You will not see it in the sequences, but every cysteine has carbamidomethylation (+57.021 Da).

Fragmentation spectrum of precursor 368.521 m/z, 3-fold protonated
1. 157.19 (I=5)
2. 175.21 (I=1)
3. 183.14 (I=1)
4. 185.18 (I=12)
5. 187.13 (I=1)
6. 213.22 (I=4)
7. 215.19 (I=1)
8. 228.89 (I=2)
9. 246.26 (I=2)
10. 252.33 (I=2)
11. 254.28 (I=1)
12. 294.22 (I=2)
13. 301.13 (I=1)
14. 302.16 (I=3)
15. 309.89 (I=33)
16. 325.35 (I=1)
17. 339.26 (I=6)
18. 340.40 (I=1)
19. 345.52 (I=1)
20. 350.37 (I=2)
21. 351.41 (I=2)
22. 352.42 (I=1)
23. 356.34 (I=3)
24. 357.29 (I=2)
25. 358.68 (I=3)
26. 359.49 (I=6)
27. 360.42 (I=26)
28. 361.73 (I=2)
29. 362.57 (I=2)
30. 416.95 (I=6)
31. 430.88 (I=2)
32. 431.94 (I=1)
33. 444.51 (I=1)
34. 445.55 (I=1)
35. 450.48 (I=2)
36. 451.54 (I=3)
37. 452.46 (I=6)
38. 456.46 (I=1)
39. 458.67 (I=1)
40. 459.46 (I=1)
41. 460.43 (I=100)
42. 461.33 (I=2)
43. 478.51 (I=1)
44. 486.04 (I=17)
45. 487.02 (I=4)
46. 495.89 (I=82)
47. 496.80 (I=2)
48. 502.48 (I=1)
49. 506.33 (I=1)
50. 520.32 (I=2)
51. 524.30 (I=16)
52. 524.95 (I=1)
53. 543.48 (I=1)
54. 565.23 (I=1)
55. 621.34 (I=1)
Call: IAWDDKEAR
Assignment confidence: confident, 99%
Mods: none | Calculated mass: 1102.5407 Da | Matched intensity: 64% | Cleavages seen: 4 of 8 | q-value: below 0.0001 | Protein match: Propionyl-CoA carboxylase alpha chain, mitochondrial (CGI_10004931, K1PAY7) | Protein positions: 177-185 | Protein's organism: Magallana gigas | Observed mass: 1102.541 Da | Residues the ladder does not order: W3-D4, D5-E7, A8-R9
Marked peaks: 460.43 (y7++) | 495.89 (y8++) | 309.89 (y5++) | 486.04 (b4) | 185.18 (b2) | 487.02 (b4 iso1) | 246.26 (y2)

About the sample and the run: Species of origin: Magallana gigas. Sample details: material: gill mitochondria; extract: phosphoprotein-enriched mitochondrial proteins. The proteins underwent trypsin digestion. The fragment scans are low resolution (about ±0.5 m/z).